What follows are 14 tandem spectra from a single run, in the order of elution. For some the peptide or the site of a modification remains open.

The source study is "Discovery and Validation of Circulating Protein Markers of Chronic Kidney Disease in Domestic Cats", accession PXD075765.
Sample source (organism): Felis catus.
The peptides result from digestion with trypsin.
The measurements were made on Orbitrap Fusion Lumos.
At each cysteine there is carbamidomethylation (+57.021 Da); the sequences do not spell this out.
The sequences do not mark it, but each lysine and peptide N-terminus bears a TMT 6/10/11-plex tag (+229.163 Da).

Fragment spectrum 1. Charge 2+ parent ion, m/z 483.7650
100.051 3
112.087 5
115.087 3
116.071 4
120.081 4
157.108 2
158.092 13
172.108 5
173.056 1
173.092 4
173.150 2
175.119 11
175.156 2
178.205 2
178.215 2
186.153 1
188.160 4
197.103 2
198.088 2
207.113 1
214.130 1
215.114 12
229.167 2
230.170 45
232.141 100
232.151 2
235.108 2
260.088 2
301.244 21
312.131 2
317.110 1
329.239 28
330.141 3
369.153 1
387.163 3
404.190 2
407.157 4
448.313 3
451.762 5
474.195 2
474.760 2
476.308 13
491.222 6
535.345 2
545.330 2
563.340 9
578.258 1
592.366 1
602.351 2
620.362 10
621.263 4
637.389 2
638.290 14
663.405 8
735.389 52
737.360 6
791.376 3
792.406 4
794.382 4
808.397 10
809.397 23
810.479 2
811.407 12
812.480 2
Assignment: VFSGDGR (0.99)
Mods: only the fixed ones
Cleavages seen: 6 of 6
Assigned peaks:
  232.141 y2
  735.389 b5
  230.170 cleaved tag
  329.239 b1
  301.244 a1
  638.290 y6
  476.308 b2
  158.092 y1-17
  215.114 y2-17
  175.119 y1
  620.362 b4
  563.340 b3
  491.222 y5
  112.087 imm R-17
  120.081 imm F
  621.263 y6-17
  792.406 b6
  407.157 FSGD internal
  330.141 y3-17
  387.163 y4-17
  448.313 a2
  474.195 y5-17
  545.330 b3-18
  404.190 y4
  535.345 a3
  474.760 parent-18^2
  260.088 SGD internal
  235.108 FS internal
  602.351 b4-18
  157.108 y1-18
  214.130 y2-18
  317.110 SGDG internal
  207.113 FS-28 internal
  592.366 a4
  173.056 GD internal

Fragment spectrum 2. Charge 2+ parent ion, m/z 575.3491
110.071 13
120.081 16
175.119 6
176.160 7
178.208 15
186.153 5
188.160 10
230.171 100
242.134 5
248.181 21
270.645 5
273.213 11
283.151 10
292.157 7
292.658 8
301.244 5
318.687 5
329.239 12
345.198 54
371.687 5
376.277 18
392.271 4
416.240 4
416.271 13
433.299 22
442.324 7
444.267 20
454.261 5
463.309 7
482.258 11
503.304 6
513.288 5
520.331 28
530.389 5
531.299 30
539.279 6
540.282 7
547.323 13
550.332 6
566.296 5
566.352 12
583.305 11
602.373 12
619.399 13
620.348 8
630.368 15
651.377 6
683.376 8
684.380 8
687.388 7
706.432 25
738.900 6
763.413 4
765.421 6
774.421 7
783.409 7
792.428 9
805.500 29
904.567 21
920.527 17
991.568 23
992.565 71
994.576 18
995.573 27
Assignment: DVSVGSK (0.99)
Mods: only the fixed ones
Cleavages seen: 6 of 6
Assigned peaks:
  230.171 cleaved tag
  345.198 b1
  531.299 b3
  805.500 y6
  520.331 y3
  706.432 y5
  444.267 b2
  376.277 y1
  630.368 b4
  416.271 a2
  619.399 y4
  602.373 y4-17
  687.388 b5
  774.421 b6
  463.309 y2
  503.304 a3
  513.288 b3-18

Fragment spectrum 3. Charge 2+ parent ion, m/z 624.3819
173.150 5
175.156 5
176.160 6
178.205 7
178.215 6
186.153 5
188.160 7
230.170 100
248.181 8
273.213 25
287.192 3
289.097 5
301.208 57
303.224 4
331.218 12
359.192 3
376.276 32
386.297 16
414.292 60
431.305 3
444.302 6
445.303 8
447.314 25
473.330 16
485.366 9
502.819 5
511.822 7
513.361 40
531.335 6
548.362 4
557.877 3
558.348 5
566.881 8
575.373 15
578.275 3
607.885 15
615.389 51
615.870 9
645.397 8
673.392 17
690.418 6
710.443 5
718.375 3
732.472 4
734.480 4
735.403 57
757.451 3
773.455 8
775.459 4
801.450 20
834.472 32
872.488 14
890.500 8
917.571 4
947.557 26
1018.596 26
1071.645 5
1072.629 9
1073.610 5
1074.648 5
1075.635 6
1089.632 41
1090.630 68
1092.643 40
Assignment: ALVCQAK (0.99)
Mods: only the fixed ones
Cleavages seen: 6 of 6
Assigned peaks:
  230.170 cleaved tag
  414.292 b2
  301.208 b1
  735.403 y4
  513.361 b3
  376.276 y1
  834.472 y5
  947.557 y6
  447.314 y2
  273.213 a1
  801.450 b5
  673.392 b4
  386.297 a2
  575.373 y3
  872.488 b6
  615.870 parent-17^2
  485.366 a3
  773.455 a5
  645.397 a4
  289.097 CQ internal
  558.348 y3-17
  718.375 y4-17

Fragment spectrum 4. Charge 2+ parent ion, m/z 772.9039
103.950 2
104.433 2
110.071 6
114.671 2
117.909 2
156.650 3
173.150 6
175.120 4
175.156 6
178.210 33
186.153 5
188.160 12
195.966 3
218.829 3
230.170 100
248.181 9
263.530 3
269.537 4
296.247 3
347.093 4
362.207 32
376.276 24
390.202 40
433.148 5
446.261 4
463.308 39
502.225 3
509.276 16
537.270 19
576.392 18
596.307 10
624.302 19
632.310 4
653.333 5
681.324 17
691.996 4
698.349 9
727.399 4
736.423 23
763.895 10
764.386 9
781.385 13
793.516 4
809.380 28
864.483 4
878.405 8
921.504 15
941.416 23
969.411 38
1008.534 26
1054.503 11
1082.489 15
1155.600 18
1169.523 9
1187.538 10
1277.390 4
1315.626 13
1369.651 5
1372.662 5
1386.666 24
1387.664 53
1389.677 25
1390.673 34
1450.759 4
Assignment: CFSGQCISK (0.99)
Mods: only the fixed ones
Cleavages seen: 8 of 8
Assigned peaks:
  230.170 cleaved tag
  390.202 b1
  463.308 y2
  969.411 b6
  362.207 a1
  809.380 b5
  1008.534 y7
  376.276 y1
  941.416 a6
  736.423 y4
  537.270 b2
  624.302 b3
  1155.600 y8
  576.392 y3
  681.324 b4
  509.276 a2
  1082.489 b7
  921.504 y6
  781.385 a5
  1054.503 a7
  763.895 parent-18^2
  596.307 a3
  764.386 parent-17^2
  1169.523 b8
  653.333 a4
  433.148 SGQC internal
  864.483 y5

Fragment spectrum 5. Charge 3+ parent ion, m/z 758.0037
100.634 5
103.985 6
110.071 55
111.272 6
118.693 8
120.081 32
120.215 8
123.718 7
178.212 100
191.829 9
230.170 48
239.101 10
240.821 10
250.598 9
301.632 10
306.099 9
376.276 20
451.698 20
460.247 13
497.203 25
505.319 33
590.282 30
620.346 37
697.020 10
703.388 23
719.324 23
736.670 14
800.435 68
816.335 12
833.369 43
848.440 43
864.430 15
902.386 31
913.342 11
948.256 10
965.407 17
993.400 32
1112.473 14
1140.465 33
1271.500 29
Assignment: CAEENCFMHPM[+15.9949]DEK (0.55); else CAEENCFM[+15.9949]HPMDEK (0.45)
The fragments leave the site open.
Assigned peaks (best match):
  800.435 y5-64
  110.071 imm H
  230.170 cleaved tag
  833.369 b5
  620.346 y3
  1140.465 b7
  505.319 y2
  120.081 imm F
  993.400 b6
  590.282 b3
  1271.500 b8
  719.324 b4
  703.388 y4-64
  376.276 y1
  965.407 a6
  864.430 y5
  736.670 parent-64^3
  1112.473 a7
  816.335 b5-17

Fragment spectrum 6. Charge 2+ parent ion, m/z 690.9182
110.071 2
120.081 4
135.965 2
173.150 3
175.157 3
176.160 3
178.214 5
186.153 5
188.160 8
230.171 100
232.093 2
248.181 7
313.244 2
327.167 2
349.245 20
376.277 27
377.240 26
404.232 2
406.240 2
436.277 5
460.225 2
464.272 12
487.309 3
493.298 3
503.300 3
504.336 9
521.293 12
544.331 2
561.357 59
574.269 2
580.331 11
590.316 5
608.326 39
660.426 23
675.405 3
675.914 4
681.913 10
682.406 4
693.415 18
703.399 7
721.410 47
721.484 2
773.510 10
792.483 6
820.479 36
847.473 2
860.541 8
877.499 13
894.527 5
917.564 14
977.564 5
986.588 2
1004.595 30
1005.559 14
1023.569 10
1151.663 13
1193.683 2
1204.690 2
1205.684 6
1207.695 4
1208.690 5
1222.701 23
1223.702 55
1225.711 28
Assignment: FSGSLVGQK (0.99)
Mods: only the fixed ones
Cleavages seen: 8 of 8
Assigned peaks:
  230.171 cleaved tag
  561.357 y3
  721.410 b5
  608.326 b4
  820.479 b6
  1004.595 y8
  376.277 y1
  377.240 b1
  660.426 y4
  349.245 a1
  693.415 a5
  917.564 y7
  1005.559 b8
  877.499 b7
  464.272 b2
  521.293 b3
  580.331 a4
  681.913 parent-18^2
  773.510 y5
  504.336 y2
  860.541 y6
  703.399 b5-18
  792.483 a6
  436.277 a2
  590.316 b4-18
  977.564 a8
  682.406 parent-17^2
  120.081 imm F
  487.309 y2-17
  493.298 a3
  232.093 SGS internal
  986.588 y8-18
  544.331 y3-17

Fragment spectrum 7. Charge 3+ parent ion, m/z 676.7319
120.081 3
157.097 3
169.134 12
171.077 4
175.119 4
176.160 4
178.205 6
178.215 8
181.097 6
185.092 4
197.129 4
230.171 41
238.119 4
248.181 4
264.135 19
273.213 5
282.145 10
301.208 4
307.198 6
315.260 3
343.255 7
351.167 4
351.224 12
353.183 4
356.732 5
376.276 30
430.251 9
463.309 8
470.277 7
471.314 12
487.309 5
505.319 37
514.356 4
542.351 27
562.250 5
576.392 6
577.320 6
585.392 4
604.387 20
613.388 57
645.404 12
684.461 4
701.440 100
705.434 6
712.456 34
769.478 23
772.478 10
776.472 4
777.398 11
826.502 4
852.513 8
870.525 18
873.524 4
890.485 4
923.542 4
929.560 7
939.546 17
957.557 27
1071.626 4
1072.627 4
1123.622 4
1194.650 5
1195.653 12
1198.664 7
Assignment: LQAAVGTSPTTAPVEK (0.99)
Mods: only the fixed ones
Cleavages seen: 14 of 15
Assigned peaks:
  701.440 y4
  613.388 b4
  230.171 cleaved tag
  505.319 y2
  712.456 b5
  376.276 y1
  542.351 b3
  957.557 b8
  769.478 b6
  604.387 y3
  870.525 b7
  939.546 b8-18
  351.224 y4^2
  169.134 PV-28 internal
  471.314 b2
  772.478 y5
  852.513 b7-18
  929.560 a8
  343.255 b1
  487.309 y2-18
  1072.627 y8 isotope
  514.356 a3
  197.129 PV internal
  873.524 y6
  585.392 a4
  185.092 SP internal
  1071.626 y8
  684.461 a5
  315.260 a1
  157.097 VG internal
Probable co-eluting peptide: AEFAEISK, 2+, precursor 676.90. Ions: b2 430.251, y2 463.309, y3 576.392, b3 577.320, y4 705.434, y5 776.472, b5 777.398, b6 890.485, y6 923.542

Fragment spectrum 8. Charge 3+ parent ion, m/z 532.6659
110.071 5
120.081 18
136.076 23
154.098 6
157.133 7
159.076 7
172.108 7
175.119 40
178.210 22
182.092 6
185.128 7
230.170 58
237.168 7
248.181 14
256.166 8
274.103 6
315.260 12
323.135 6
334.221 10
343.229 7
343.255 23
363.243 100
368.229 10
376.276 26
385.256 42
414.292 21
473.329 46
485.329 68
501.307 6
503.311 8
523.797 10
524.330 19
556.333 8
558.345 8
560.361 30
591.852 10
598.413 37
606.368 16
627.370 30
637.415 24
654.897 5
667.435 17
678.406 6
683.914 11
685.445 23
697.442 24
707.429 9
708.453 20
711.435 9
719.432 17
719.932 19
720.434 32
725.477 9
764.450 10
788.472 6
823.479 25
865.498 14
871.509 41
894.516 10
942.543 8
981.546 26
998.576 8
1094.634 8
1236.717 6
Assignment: LAALSADALRPLR (0.99)
Mods: only the fixed ones
Cleavages seen: 10 of 12
Assigned peaks:
  363.243 y6^2
  485.329 b3
  230.170 cleaved tag
  385.256 y3
  871.509 b7
  175.119 y1
  598.413 b4
  627.370 y12^2
  981.546 y9-17
  823.479 y7-17
  637.415 y5-17
  685.445 b5
  343.255 b1
  414.292 b2
  708.453 y6-17
  524.330 y4-17
  667.435 b5-18
  606.368 b10^2
  315.260 a1
  591.852 y11^2
  368.229 y3-17
  894.516 y8-17
  711.435 b12^2
  725.477 y6
  556.333 y10^2
  942.543 b8
  1094.634 y10-17
  998.576 y9
  256.166 AAL internal
  185.128 AL internal
  159.076 SA internal
  157.133 AL-28 internal
  274.103 SAD internal
  1236.717 y12-17
  654.897 b11^2

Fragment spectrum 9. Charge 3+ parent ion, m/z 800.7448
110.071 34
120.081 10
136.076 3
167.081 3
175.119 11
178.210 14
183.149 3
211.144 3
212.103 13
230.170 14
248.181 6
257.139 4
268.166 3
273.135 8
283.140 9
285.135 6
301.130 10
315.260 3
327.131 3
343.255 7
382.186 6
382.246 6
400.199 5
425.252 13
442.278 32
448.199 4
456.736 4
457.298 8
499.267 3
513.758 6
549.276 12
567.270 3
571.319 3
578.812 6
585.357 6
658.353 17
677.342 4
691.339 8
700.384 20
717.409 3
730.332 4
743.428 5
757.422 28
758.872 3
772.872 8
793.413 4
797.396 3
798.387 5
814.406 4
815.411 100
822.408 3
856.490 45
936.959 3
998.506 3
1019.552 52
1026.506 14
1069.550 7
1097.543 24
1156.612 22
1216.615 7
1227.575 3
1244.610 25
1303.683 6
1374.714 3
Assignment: LNQDDPNAFHYVVSEPLGR (0.99)
Mods: only the fixed ones
Cleavages seen: 15 of 18
Assigned peaks:
  815.411 b5
  1019.552 y9
  856.490 y8
  110.071 imm H
  442.278 y4
  757.422 y7
  1244.610 b9
  1097.543 b8
  1156.612 y10
  700.384 b4
  658.353 y6
  1026.506 b7
  230.170 cleaved tag
  212.103 PN internal
  425.252 y4-17
  175.119 y1
  120.081 imm F
  301.130 HY internal
  283.140 PNA internal
  691.339 b10^2
  273.135 HY-28 internal
  457.298 b2
  772.872 b11^2
  343.255 b1
  1216.615 a9
  1069.550 a8
  585.357 b3
  1303.683 y11
  578.812 y10^2
  285.135 FH internal
  798.387 b5-17
  400.199 HYV internal
  793.413 y14^2
  448.199 FHY internal
  257.139 FH-28 internal
  730.332 PNAFHY internal
  211.144 PL internal
  183.149 PL-28 internal
  567.270 PNAFH internal
  136.076 imm Y
  327.131 DPN internal
  499.267 HYVV internal
  315.260 a1
  998.506 a7
  268.166 PLG internal
  1374.714 y12
  797.396 b5-18
  822.408 b12^2
  571.319 y5

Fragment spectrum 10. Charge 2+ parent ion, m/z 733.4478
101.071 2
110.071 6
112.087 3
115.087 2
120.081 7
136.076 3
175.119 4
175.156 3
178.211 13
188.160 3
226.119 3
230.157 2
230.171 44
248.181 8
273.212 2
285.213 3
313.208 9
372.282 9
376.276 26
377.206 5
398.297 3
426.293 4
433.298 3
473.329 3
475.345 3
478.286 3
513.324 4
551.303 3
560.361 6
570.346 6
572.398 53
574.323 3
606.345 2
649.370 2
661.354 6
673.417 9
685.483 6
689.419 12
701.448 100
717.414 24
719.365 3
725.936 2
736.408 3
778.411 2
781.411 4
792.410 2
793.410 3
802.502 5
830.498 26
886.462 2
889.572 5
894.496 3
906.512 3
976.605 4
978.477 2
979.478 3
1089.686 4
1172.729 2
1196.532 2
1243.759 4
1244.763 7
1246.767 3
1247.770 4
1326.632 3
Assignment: M[+15.9949]ISGFIPVK (0.99)
Mods: oxidation on M1
Cleavages seen: 7 of 8
Assigned peaks:
  701.448 parent-64^2
  572.398 y3
  230.171 cleaved tag
  376.276 y1
  830.498 b6-64
  717.414 b5-64
  120.081 imm F
  685.483 y4
  570.346 b4-64
  889.572 y6
  377.206 b1
  513.324 b3-64
  781.411 b5
  976.605 y7
  1089.686 y8
  426.293 b2-64
  894.496 b6
  475.345 y2

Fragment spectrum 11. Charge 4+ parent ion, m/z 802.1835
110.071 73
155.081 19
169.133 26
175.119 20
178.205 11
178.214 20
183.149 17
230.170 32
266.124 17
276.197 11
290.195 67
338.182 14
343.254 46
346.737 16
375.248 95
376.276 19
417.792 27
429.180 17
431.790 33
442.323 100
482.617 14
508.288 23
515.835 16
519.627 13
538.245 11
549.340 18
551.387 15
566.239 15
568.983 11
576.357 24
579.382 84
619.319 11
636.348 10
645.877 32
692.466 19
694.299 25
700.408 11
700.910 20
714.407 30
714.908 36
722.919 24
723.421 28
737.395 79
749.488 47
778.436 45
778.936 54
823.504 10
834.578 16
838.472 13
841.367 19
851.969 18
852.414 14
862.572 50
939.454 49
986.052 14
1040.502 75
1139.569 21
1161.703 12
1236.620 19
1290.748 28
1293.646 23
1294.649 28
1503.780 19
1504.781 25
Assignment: LVHLGLPAMEHQFPLGPVTSDTQGLYR (0.99)
Mods: only the fixed ones
Cleavages seen: 23 of 26
Assigned peaks:
  442.323 b2
  375.248 b5^2
  579.382 b3
  737.395 y6
  1040.502 y9
  110.071 imm H
  290.195 b3^2
  778.936 b12^2 isotope
  862.572 b6
  939.454 y8
  749.488 b5
  343.254 b1
  778.436 b12^2
  714.908 b11^2 isotope
  431.790 b6^2
  230.170 cleaved tag
  645.877 b10^2
  714.407 b11^2
  1294.649 y12 isotope
  1290.748 b10
  694.299 PAMEHQ internal
  1504.781 y14 isotope
  508.288 y4
  1293.646 y12
  1139.569 y10
  175.119 y1
  1503.780 y14
  155.081 GP internal
  1236.620 y11
  692.466 b4
  851.969 b13^2
  429.180 PAME internal
  266.124 HQ internal
  834.578 a6
  515.835 b8^2
  346.737 b4^2
  566.239 PAMEH internal
  551.387 a3
  338.182 y2
  852.414 y7
  1161.703 b9
  619.319 y5-17
  636.348 y5

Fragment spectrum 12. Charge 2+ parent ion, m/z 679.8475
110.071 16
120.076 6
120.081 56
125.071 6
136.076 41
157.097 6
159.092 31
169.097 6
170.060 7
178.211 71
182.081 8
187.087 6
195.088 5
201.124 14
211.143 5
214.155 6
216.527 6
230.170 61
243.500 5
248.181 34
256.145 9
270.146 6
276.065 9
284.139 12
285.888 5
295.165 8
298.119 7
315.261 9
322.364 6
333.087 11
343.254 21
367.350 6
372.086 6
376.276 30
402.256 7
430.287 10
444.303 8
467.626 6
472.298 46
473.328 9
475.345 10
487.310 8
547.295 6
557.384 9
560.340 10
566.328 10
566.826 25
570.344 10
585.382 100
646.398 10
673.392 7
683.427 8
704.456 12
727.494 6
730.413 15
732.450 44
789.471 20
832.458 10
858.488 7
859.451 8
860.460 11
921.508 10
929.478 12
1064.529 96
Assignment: LELFGCDIY (0.99)
Mods: only the fixed ones
Cleavages seen: 7 of 8
Assigned peaks:
  585.382 b3
  1064.529 b7
  230.170 cleaved tag
  120.081 imm F
  472.298 b2
  732.450 b4
  136.076 imm Y
  343.254 b1
  789.471 b5
  704.456 a4
  333.087 GCD internal
  276.065 CD internal
  315.261 a1
  557.384 a3
  295.165 y2
  444.303 a2
  182.081 y1

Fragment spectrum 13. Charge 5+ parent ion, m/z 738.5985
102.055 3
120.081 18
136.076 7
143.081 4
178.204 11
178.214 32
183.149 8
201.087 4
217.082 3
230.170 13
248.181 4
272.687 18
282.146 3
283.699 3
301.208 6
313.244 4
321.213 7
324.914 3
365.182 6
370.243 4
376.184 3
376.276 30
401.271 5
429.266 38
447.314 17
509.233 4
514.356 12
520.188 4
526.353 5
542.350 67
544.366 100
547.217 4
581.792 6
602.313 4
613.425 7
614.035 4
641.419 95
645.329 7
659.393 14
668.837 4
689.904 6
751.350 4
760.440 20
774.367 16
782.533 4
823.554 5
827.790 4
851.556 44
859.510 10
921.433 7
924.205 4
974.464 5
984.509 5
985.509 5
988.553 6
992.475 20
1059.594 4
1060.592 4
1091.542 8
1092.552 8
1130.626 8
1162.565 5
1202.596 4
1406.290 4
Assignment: AQLVPLPPSTYVEFAVAATDCVAAEVTDPAK (0.90)
Mods: only the fixed ones
Cleavages seen: 14 of 30
Assigned peaks:
  544.366 y3
  641.419 b4
  542.350 b3
  851.556 b6
  429.266 b2
  376.276 y1
  760.440 y5
  120.081 imm F
  272.687 y3^2
  447.314 y2
  659.393 y4
  230.170 cleaved tag
  514.356 a3
  859.510 y6
  1130.626 y9
  645.329 PPSTYV internal
  136.076 imm Y
  613.425 a4
  988.553 y7
  301.208 b1
  401.271 a2
  526.353 y3-18
  1060.592 y8 isotope
  1059.594 y8
  201.087 AE internal
  143.081 AA internal
  376.184 VEF internal
  282.146 PPS internal
  102.055 imm E
  217.082 TD internal

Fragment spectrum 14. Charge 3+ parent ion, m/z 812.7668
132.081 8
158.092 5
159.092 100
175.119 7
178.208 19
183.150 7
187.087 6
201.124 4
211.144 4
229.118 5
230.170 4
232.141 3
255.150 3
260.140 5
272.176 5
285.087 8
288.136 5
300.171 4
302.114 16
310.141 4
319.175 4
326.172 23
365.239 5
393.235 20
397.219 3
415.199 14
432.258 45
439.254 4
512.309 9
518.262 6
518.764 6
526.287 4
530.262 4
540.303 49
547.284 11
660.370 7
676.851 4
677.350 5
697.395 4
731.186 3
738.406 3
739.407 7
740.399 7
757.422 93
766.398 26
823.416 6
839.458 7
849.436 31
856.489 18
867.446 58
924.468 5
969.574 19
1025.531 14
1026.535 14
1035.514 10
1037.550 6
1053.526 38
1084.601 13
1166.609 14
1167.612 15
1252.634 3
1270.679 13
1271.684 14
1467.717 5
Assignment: YFPETWIWDLVPLDLSGR (0.99)
Mods: only the fixed ones
Cleavages seen: 16 of 17
Assigned peaks:
  159.092 imm W
  757.422 y7
  867.446 b5
  540.303 b2
  432.258 y4
  1053.526 b6
  849.436 b5-18
  766.398 b4
  326.172 PLD internal
  393.235 b1
  969.574 y9
  856.489 y8
  302.114 WD internal
  1167.612 b7 isotope
  1026.535 a6 isotope
  1271.684 y11 isotope
  1166.609 b7
  415.199 IWD internal
  1025.531 a6
  1084.601 y10
  1270.679 y11
  547.284 y5
  1035.514 b6-18
  512.309 a2
  183.150 PL-28 internal
  175.119 y1
  660.370 y6
  839.458 y8-17
  739.407 y7-18
  740.399 y7-17
  272.176 WI-28 internal
  158.092 y1-17
  229.118 DL internal
  260.140 TW-28 internal
  288.136 TW internal
  365.239 a1
  1467.717 b9
  201.124 LS internal
  230.170 cleaved tag
  526.287 PLDLS internal
  319.175 y3
  530.262 y5-17
  211.144 PL internal
  439.254 PLDL internal
  300.171 WI internal
  738.406 a4
  232.141 y2